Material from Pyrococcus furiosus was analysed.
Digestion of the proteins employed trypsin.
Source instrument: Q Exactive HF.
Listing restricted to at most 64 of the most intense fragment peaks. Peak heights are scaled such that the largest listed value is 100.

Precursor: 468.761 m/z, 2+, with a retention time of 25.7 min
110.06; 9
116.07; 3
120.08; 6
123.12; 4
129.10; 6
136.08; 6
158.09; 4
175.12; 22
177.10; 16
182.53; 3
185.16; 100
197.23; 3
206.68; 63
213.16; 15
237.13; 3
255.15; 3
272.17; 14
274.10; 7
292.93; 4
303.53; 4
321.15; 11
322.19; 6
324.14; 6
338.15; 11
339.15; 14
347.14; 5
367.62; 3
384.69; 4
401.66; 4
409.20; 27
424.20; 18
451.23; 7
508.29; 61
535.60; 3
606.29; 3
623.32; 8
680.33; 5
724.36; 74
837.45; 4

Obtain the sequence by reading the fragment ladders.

The precursor has m/z 468.761 and charge 2+, which gives a neutral mass of 935.507 Da.

With water plus a proton (19.018) as the starting point, the y ladder from the C-terminus reads:
y1 175.12: +156.10 = R
y? 508.29: +333.17 = residues not identified by this step
y? 623.32: +115.03 = D
y? 724.36: +101.04 = T
y? 837.45: +113.09 = L/I
How far from the last y ion to MH+? 99.06 = V

What the steps support is VLTD<333.17>R; they leave the rest open. Read L as L or I.

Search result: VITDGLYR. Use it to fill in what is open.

- GLY: calculated 333.169, observed 333.17
Its calculated mass is 935.508 Da, and the precursor gives 935.507.

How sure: firm, 99%
Matched peaks: [(175.12, "y1"), (508.29, "y4"), (623.32, "y5"), (724.36, "y6"), (837.45, "y7"), (213.16, "b2"), (158.09, "y1-NH3"), (321.15, "y2-NH3"), (606.29, "y5-NH3"), (185.16, "a2"), (274.10, "internal TDG"), (136.08, "immonium Y")]